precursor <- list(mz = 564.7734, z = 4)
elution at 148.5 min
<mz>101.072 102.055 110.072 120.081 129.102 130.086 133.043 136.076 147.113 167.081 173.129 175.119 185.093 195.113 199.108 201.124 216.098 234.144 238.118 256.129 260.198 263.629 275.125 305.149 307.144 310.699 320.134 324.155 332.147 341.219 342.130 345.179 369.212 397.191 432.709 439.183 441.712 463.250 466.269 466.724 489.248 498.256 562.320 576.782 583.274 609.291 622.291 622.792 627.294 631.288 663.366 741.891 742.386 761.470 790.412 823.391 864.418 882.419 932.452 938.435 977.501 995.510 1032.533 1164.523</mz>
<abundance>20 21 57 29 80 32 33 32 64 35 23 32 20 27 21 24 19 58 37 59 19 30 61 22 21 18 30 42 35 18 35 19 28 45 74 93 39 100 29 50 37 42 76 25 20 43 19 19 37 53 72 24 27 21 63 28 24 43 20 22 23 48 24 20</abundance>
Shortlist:
  HHGPPTPSALPPEDC[Carbamidomethyl]TVTQSK (99%)
Modified residues: carbamidomethylation on C15; Chemical formula: C96H150N28O33S; Calculated monoisotopic mass: 2255.0641 Da; Matched intensity: 79%
Annotated peaks: [(101.072, "imm. Q"), (102.055, "imm. E"), (110.072, "imm. H"), (129.102, "y1-H2O+"), (130.086, "y1-NH3+"), (133.043, "imm. C(cam)"), (147.113, "y1+"), (167.081, "PS-H2O internal"), (173.129, "TV-CO internal"), (185.093, "PS internal"), (195.113, "PP internal"), (199.108, "PT internal"), (201.124, "TV internal"), (216.098, "QS internal"), (234.144, "y2+"), (238.118, "PSA-H2O internal"), (256.129, "PSA internal"), (263.629, "b5++"), (275.125, "b2+"), (305.149, "b6-H2O++"), (324.155, "PPE internal"), (332.147, "b3+"), (342.130, "PED internal"), (345.179, "y3-NH3+"), (369.212, "PSAL internal"), (397.191, "b8-H2O++"), (432.709, "b9-H2O++"), (439.183, "PPED internal"), (441.712, "b9++"), (463.250, "y4+"), (489.248, "b10-H2O++"), (498.256, "b10++"), (562.320, "y5+"), (609.291, "b6-H2O+"), (622.291, "y11-H2O++"), (622.792, "y11-H2O++ iso1"), (627.294, "b6+"), (631.288, "y11++"), (663.366, "y6+"), (823.391, "y7+"), (864.418, "b9-H2O+"), (882.419, "b9+"), (938.435, "y8+"), (977.501, "b10-H2O+"), (995.510, "b10+"), (1164.523, "y10+")]

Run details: The sample is from Homo sapiens. The sample: material: ejaculated spermatozoa. Enzyme: trypsin. Dissociation method: HCD.